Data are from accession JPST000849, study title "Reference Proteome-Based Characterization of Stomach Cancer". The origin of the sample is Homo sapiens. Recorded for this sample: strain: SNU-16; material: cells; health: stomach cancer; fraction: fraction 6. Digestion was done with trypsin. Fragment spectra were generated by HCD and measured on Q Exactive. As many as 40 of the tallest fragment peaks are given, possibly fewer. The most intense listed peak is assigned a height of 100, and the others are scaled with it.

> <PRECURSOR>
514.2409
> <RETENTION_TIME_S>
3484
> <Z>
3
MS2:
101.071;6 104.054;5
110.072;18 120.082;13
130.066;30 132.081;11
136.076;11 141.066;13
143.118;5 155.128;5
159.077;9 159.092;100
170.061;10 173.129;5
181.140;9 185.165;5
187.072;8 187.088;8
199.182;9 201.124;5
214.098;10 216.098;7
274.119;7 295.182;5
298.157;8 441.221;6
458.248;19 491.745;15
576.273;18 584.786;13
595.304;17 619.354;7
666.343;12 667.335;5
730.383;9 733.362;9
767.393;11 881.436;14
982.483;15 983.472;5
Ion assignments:
181.140  y1 +R[Label:13C(6)]
295.182  y2 +N
458.248  y3 +Y
595.304  y4 +H
298.157  y4^2
666.343  y5 +A
767.393  y6 +T
881.436  y7 +N
441.221  y7^2
982.483  y8 +T
491.745  y8^2
584.786  y9^2 +W
187.072  b2 +AD
576.273  y9-17^2
159.077  a2
216.098  int(TN)
110.072  imm. H
136.076  imm. Y
159.092  imm. W
Matches:
1. ADWWTNTAHYNR[Label:13C(6)], probability 99%
Mods: a heavy SILAC label on R12
Calculated monoisotopic mass: 1539.6951 Da
Error: +3.8 ppm
Matched intensity: 64%
Bonds covered: 10 of 11
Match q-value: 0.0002
Observed mass: 1539.701 Da
Order taken from the database: A1-D2